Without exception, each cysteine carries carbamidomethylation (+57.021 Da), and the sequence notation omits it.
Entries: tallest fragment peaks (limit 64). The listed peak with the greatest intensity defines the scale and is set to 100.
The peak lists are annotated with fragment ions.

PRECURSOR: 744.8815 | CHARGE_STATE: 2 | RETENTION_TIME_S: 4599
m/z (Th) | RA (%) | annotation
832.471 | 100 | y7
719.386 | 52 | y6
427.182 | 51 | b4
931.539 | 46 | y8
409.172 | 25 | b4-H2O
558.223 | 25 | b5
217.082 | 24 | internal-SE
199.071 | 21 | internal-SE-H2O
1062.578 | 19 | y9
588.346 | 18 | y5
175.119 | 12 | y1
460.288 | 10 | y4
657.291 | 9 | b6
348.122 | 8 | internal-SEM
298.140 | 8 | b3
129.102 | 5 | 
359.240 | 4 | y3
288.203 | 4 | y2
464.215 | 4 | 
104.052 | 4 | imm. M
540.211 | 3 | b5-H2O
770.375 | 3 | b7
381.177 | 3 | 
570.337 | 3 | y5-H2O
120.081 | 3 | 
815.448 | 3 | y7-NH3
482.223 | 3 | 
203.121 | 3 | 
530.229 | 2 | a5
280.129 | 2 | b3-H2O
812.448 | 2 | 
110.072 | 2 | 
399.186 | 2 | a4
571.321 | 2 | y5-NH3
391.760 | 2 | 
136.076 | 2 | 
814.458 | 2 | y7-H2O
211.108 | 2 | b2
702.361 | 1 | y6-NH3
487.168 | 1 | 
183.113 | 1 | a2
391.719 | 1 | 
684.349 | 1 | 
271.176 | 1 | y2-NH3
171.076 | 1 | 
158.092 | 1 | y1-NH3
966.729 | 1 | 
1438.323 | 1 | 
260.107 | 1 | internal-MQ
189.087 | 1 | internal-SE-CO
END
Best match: (pyro)-QVSEMVLMQTALR (99%)
Mods: cyclisation to pyroglutamate on the N-terminus; Precursor mass error: +0.6 ppm; Backbone bonds with an ion: 11 of 12; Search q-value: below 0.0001; Neutral mass: 1487.748 Da

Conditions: Organism(s): Schistosoma mansoni. Sample details: material: esophageal fragment; time: adult, 45 days after mouse infection. The peptides come from proteins digested with trypsin.